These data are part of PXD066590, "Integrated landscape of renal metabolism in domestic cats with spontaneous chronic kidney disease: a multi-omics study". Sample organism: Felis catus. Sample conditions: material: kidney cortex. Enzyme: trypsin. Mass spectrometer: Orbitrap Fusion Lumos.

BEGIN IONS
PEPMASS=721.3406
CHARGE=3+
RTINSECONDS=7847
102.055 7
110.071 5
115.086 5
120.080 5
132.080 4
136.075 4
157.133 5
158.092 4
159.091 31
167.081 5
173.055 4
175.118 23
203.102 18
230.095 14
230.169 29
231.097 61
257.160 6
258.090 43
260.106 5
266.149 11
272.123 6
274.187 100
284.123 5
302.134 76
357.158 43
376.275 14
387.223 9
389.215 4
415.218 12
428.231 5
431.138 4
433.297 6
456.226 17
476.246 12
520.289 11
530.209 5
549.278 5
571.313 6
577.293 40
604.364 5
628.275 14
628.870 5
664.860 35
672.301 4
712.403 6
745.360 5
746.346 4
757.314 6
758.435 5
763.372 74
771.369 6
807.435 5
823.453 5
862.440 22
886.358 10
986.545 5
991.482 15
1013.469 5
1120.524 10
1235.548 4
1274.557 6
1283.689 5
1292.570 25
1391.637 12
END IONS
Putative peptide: TEAIPC[+57.0215]VVGDEEVWTSDVR
Assignment confidence: almost certain, 99%
Theoretical neutral mass: 2160.9997 Da
Precursor mass error: +0.1 ppm
Intensity explained: 77%
Bonds covered: 16 of 18
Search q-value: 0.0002
Source protein: Multifunctional fusion protein (ALDH4A1, A0ABI7YPM2)
Position in protein: 61-79
Species: Felis catus
Neutral mass: 2161.000 Da
Matched peaks:
175.12  y1
274.19  y2
389.22  y3
476.25  y4
577.29  y5
763.37  y6
862.44  y7
991.48  y8
1120.52  y9
1235.55  y10
1292.57  y11
1391.64  y12
231.10  b2
302.13  b3
415.22  b4
672.30  b6
771.37  b7
158.09  y1-NH3
257.16  y2-NH3
745.36  y6-H2O
746.35  y6-NH3
1274.56  y11-H2O
284.12  b3-H2O
203.10  a2
387.22  a4
173.06  GD internal
230.10  PC[+57.0215]-CO internal
258.09  PC[+57.0215] internal
260.11  C[+57.0215]V internal
272.12  VGD internal
357.16  PC[+57.0215]V internal
431.14  GDEE internal
456.23  PC[+57.0215]VV internal
628.28  PC[+57.0215]VVGD internal
102.06  imm(E)
159.09  imm(W)